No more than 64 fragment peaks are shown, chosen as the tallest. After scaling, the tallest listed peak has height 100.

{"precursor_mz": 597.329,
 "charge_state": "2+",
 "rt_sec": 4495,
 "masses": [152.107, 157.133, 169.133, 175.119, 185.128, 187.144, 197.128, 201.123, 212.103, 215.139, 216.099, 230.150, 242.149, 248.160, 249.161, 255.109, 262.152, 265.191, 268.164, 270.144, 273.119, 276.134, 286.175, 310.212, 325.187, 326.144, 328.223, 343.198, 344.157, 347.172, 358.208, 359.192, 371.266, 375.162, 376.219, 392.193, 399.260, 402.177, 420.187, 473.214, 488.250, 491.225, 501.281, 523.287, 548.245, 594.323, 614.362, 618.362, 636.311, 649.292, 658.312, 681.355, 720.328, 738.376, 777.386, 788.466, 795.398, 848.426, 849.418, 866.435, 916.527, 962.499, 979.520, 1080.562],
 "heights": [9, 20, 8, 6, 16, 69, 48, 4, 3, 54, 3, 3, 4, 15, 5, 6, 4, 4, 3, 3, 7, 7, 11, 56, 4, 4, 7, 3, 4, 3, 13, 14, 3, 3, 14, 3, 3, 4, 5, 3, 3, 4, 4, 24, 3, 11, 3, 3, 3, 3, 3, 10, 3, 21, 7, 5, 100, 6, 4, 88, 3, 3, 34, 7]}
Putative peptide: LTLAGGSAFQTK (firm)
Modified residues: none; Calculated mass: 1192.6452 Da; Cleavages seen: 10 of 11; Source protein: Transcriptional regulator, LysR family (SPO3779, Q5LLY6); Location: 265-276; Organism: Ruegeria pomeroyi
Annotated peaks:
157.133  int LA-CO
185.128  int LA
187.144  a2
197.128  b2-H2O
215.139  b2
216.099  int GSA
230.150  y2-H2O
242.149  int LAG
248.160  y2
268.164  int TLA-H2O
273.119  int AGGS
276.134  int FQ
286.175  int TLA
310.212  b3-H2O
328.223  b3
343.198  int TLAG
347.172  int AFQ
358.208  y3-H2O
359.192  y3-NH3
371.266  a4
376.219  y3
399.260  b4
523.287  y4
594.323  y5
681.355  y6
738.376  y7
777.386  y8-H2O
795.398  y8
848.426  y9-H2O
866.435  y9
962.499  y10-NH3
979.520  y10
1080.562  y11

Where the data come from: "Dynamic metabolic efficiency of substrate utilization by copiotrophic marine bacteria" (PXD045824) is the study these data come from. The study's record names Alteromonas macleodii and Ruegeria pomeroyi DSS-3. Experimental condition: strain: DSS-3; material: cells; medium: acetate. Proteins were proteolysed with trypsin. Acquired on Orbitrap Fusion.